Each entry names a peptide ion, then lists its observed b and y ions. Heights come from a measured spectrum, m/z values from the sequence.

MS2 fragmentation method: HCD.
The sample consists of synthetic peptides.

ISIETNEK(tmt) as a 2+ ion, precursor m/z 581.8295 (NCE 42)
201.12 43 b2
376.28 100 y1
505.32 38 y2
619.36 47 y3
720.41 64 y4
849.45 36 y5
1049.57 6 y7

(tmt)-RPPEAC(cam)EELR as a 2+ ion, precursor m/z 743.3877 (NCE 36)
175.12 27 y1
288.20 47 y2
386.27 58 b1
417.25 5 y3
535.27 4 b7²⁺
550.76 5 y9²⁺
599.79 12 b8²⁺
656.33 5 b9²⁺
777.36 14 y6
1069.53 5 b7
1100.50 100 y9
1198.57 34 b8
1311.66 11 b9

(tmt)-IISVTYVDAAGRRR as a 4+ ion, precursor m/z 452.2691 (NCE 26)
175.12 10 y1
229.48 3 y6³⁺
300.84 3 y8³⁺
343.25 7 b1
343.71 17 y6²⁺
355.20 8 y9³⁺
388.88 16 y10³⁺
401.23 38 y7²⁺
450.76 90 y8²⁺
456.34 14 b2
532.29 94 y9²⁺
543.37 55 b3
582.82 100 y10²⁺
632.35 6 y11²⁺
642.44 34 b4
675.87 3 y12²⁺
743.49 14 b5
906.55 2 b6

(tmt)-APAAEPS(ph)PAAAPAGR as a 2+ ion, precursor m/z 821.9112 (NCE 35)
175.12 21 y1
232.14 4 y2
301.21 100 b1
303.18 2 y3
398.26 4 b2
400.23 28 y4
469.30 16 b3
471.27 20 y5
540.33 22 b4
542.30 11 y6
613.34 3 y7
669.38 73 b5
710.39 77 y8
974.45 8 y10
1342.62 4 y14
1468.70 2 b14

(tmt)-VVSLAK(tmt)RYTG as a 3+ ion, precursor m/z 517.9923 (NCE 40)
177.09 18 y2
329.24 64 b1
340.15 3 y3
428.31 47 b2
462.78 7 y6²⁺
496.25 10 y4
515.34 100 b3
519.32 12 y7²⁺
528.86 63 b6²⁺
562.83 23 y8²⁺
612.37 70 y9²⁺
628.42 35 b4
924.55 7 y6
1037.63 4 y7
1124.66 10 y8
1223.73 11 y9

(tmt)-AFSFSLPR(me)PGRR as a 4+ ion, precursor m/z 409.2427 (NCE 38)
175.12 55 y1
243.15 4 y4²⁺
251.49 6 y6³⁺
301.21 100 b1
318.20 2 y8³⁺
328.21 4 y5²⁺
367.22 2 y9³⁺
376.74 38 y6²⁺
433.28 5 y7²⁺
448.28 82 b2
476.79 38 y8²⁺
485.29 10 y4
535.31 73 b3
550.33 10 y9²⁺
593.84 8 y10²⁺
682.38 14 b4
769.41 7 b5

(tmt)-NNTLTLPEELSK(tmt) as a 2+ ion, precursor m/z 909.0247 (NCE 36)
344.21 15 b1
376.28 19 y1
458.26 16 b2
463.31 24 y2
559.30 30 b3
576.39 17 y3
672.39 31 b4
705.43 13 y4
773.44 56 b5
834.48 4 y5
886.52 44 b6
931.53 100 y6
983.57 1 b7
1044.61 20 y7
1112.61 4 b8
1145.66 19 y8
1241.66 6 b9
1258.75 7 y9
1354.74 3 b10
1359.79 4 y10
1441.77 3 b11
1473.84 2 y11

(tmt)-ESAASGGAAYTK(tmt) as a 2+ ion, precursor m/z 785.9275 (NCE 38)
359.21 100 b1
376.28 90 y1
446.24 66 b2
477.32 80 y2
517.28 85 b3
588.32 86 b4
640.39 63 y3
675.35 50 b5
711.42 44 y4
732.37 21 b6
782.46 16 y5
789.39 43 b7
839.48 23 y6
860.43 66 b8
896.50 50 y7
931.47 73 b9
983.54 55 y8
1054.57 37 y9
1094.53 35 b10
1125.61 20 y10
1195.58 19 b11
1212.64 45 y11

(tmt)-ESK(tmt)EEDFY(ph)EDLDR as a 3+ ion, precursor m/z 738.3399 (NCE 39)
175.12 100 y1
290.15 10 y2
359.21 18 b1
402.26 7 b3²⁺
403.23 67 y3
446.24 5 b2
466.78 15 b4²⁺
518.26 10 y4
531.30 14 b5²⁺
588.81 77 b6²⁺
647.30 3 y5
662.35 20 b7²⁺
783.86 7 b8²⁺
848.38 6 b9²⁺
890.33 2 y6
905.89 19 b10²⁺
927.90 2 y12²⁺
962.44 1 b11²⁺
1019.95 8 b12²⁺
1037.40 11 y7
1152.42 2 y8
1176.61 2 b6
1281.47 1 y9

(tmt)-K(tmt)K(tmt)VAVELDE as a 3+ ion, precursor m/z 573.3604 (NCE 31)
148.06 26 y1
263.09 37 y2
294.22 3 b1²⁺
376.17 5 y3
472.85 3 b2²⁺
522.38 8 b3²⁺
557.90 26 b4²⁺
607.43 26 b5²⁺
671.95 100 b6²⁺
728.50 37 b7²⁺
786.01 45 b8²⁺

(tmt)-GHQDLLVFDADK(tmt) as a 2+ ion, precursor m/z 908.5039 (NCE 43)
287.19 29 b1
376.28 80 y1
424.25 29 b2
491.30 14 y2
552.31 21 b3
562.34 25 y3
667.34 100 b4
677.37 8 y4
780.42 32 b5
824.44 13 y5
893.50 27 b6
923.50 7 y6
992.57 10 b7
1149.67 4 y8
1254.67 5 b9